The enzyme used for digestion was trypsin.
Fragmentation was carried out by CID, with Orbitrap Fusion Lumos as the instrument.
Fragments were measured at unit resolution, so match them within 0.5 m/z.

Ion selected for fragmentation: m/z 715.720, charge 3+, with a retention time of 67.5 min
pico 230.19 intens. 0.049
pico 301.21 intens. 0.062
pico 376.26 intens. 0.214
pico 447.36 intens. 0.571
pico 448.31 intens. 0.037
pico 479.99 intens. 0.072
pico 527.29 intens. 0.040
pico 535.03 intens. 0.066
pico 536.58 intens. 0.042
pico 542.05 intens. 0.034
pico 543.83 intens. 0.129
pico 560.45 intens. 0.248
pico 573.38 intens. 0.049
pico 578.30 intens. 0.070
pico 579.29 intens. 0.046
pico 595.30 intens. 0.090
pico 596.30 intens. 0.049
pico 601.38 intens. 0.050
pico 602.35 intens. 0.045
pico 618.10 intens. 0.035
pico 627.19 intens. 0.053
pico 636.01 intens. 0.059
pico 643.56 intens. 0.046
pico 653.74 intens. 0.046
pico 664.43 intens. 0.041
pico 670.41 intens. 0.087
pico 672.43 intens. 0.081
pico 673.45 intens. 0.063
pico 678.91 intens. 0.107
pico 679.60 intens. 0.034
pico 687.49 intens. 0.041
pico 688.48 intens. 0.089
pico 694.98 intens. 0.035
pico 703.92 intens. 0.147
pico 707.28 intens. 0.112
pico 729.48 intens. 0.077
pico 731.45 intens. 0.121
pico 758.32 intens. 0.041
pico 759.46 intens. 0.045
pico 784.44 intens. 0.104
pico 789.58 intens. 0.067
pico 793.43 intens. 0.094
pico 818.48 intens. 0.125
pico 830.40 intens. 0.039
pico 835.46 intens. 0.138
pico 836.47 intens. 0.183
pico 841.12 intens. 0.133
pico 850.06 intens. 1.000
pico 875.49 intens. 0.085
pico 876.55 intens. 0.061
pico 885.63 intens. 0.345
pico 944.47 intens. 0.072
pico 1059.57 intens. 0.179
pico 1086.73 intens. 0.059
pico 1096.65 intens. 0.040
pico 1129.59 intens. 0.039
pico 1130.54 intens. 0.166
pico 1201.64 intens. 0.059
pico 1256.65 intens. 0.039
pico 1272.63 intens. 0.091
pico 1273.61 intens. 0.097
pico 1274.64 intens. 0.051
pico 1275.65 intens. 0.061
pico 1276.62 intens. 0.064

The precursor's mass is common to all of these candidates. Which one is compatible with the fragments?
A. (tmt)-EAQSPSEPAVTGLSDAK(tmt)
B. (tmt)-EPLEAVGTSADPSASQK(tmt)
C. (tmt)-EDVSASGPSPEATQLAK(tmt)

C, peptide (tmt)-EDVSASGPSPEATQLAK(tmt). Matched b and y ions by option: 2 for A, 3 for B and 15 for C.

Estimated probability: 99%
Fragment annotation: 850.06 = b15²⁺, 447.36 = y2, 885.63 = b16²⁺, 560.45 = y3, 376.26 = y1, 836.47 = y15²⁺, 1059.57 = b9, 841.12 = b15-H2O²⁺, 543.83 = y8²⁺, 818.48 = b6, 731.45 = b5, 678.91 = b12²⁺, 784.44 = b14-H2O²⁺, 793.43 = b14²⁺, 688.48 = y4, 875.49 = b7, 729.48 = b13²⁺, 789.58 = y5, 1086.73 = y8, 636.01 = y10²⁺, 573.38 = b3, 664.43 = y11²⁺, 448.31 = y2 isotope